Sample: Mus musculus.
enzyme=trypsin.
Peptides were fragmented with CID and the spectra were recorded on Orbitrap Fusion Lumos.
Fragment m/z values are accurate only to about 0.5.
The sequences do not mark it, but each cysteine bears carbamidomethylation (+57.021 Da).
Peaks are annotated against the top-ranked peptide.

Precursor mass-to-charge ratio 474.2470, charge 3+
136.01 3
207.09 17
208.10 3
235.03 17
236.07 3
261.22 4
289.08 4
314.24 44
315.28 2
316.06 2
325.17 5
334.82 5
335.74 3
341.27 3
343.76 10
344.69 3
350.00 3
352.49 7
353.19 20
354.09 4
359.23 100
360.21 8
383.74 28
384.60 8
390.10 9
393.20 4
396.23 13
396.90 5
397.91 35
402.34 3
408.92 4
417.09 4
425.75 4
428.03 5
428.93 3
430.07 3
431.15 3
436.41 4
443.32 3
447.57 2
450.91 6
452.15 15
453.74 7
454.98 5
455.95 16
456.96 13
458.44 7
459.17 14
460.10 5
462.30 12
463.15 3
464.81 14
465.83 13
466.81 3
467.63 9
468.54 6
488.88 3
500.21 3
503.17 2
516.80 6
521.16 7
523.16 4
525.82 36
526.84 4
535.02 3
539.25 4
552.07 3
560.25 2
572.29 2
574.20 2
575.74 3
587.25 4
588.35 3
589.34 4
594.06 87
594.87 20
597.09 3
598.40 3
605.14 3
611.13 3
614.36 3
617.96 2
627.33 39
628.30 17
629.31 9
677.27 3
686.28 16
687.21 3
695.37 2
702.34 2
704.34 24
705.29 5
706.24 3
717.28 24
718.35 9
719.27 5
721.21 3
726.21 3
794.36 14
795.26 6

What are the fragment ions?
y2 +NR at 289.08 | y3 +T at 390.10 | y4 +M at 521.16 | y6 +PV at 717.28 | y6^2 at 359.23 | y8^2 +SV at 452.15 | y9^2 +F at 525.82 | b7 at 704.34 | b7-18^2 at 343.76 | b7 iso1 at 705.29 | y6 iso1 at 718.35

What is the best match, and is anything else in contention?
{"EAAVFSVPVMTNR": "very high"}

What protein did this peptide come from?
Collagen alpha-1(XV) chain (Col15a1, O35206), residues 148 to 160.

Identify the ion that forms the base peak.
mz=359.23; ion=y6^2; description=the last 6 residues (PVMTNR), charge 2+

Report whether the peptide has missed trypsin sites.
Zero missed sites.

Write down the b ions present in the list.
b7.